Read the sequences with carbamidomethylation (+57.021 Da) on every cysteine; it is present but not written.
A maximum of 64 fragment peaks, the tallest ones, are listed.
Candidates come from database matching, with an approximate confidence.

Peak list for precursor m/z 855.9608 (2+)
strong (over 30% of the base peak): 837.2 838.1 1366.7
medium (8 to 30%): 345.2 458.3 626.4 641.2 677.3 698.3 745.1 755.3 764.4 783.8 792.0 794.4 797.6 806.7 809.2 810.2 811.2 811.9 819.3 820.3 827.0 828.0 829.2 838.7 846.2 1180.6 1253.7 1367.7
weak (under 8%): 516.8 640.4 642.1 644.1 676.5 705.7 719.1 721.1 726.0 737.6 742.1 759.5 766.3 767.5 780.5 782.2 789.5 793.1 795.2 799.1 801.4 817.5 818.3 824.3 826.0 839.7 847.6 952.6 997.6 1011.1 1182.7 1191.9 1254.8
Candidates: {"AIQFADIYLM(+15.99)ALPTK": 0.99}
Mods: oxidation on M10 | Theoretical neutral mass: 1709.9062 Da | Precursor mass error: +0.5 ppm | Matched intensity: 23% | Bond coverage: 9 of 14 | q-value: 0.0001 | Source protein: Glycerol-3-phosphate dehydrogenase [NAD(P)+] (gpsA, P64190) | Position in protein: 68-82 | Precursor neutral mass: 1709.907 Da
Interpreted peaks: y3 345.2, y4 458.3, y6 676.5, y7 789.5, y8 952.6, y10 1180.6, y11^2+ 626.4, y13^2+ 764.4, b7 759.5, b10 1182.7, b11 1253.7, b12 1366.7, b11 isotope 1254.8, b12 isotope 1367.7

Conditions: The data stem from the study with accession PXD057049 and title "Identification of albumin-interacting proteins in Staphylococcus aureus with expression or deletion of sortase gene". Derived from Staphylococcus aureus. The protease here was trypsin. Spectra were acquired by CID fragmentation; the instrument was LTQ Orbitrap Elite. Fragment tolerance: 0.5 m/z.